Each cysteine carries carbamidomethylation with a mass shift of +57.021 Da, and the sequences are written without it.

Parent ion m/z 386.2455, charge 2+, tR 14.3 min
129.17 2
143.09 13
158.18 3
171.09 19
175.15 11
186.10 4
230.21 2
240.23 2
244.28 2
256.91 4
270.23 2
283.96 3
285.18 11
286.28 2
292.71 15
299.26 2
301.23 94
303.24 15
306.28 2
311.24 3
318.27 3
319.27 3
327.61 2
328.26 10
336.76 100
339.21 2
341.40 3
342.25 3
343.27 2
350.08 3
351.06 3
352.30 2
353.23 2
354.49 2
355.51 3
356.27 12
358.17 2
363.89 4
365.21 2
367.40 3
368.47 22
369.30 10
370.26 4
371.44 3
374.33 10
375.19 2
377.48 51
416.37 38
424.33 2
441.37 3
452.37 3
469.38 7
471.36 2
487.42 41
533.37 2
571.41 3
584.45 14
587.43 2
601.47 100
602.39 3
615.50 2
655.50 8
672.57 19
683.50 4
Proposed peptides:
- VANAIKR	99%
Monoisotopic mass: 770.4763 Da
Error: +0.2 ppm
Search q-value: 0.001
Source protein: Hit-family protein involved in cell-cycle regulation (NWMN_1729, A0A0H3K8Y9)
Location: 68-74
Protein's organism: Staphylococcus aureus
Measured neutral mass: 770.476 Da
Order not shown by the fragments: none
Fragment matches:
129.17 2 ?
143.09 13 a2
158.18 3 y1-NH3
171.09 19 b2
175.15 11 y1
186.10 4 ?
230.21 2 ?
240.23 2 ?
244.28 2 ?
256.91 4 ?
270.23 2 ?
283.96 3 ?
285.18 11 b3
286.28 2 ?
292.71 15 ?
299.26 2 ?
301.23 94 y5^2
303.24 15 y2
306.28 2 ?
311.24 3 ?
318.27 3 ?
319.27 3 ?
327.61 2 ?
328.26 10 ?
336.76 100 y6^2
339.21 2 ?
341.40 3 ?
342.25 3 ?
343.27 2 ?
350.08 3 ?
351.06 3 ?
352.30 2 ?
353.23 2 ?
354.49 2 ?
355.51 3 ?
356.27 12 b4
358.17 2 ?
363.89 4 ?
365.21 2 ?
367.40 3 ?
368.47 22 ?
369.30 10 ?
370.26 4 ?
371.44 3 ?
374.33 10 ?
375.19 2 ?
377.48 51 precursor-H2O^2
416.37 38 y3
424.33 2 ?
441.37 3 a5
452.37 3 b5-NH3
469.38 7 b5
471.36 2 ?
487.42 41 y4
533.37 2 ?
571.41 3 ?
584.45 14 y5-NH3
587.43 2 ?
601.47 100 y5
602.39 3 y5 iso1
615.50 2 ?
655.50 8 y6-NH3
672.57 19 y6
683.50 4 ?

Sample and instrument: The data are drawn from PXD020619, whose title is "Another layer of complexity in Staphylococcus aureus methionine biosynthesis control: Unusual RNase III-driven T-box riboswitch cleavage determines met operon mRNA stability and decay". Material from Staphylococcus aureus subsp. aureus str. Newman was analysed. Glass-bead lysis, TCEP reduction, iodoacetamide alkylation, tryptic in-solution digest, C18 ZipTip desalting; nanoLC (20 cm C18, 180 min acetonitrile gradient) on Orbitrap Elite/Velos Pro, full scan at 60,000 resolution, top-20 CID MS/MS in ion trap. Cleaved with trypsin. The technique used to fragment the peptides was CID. MS2 resolution: low (0.5 m/z tolerance).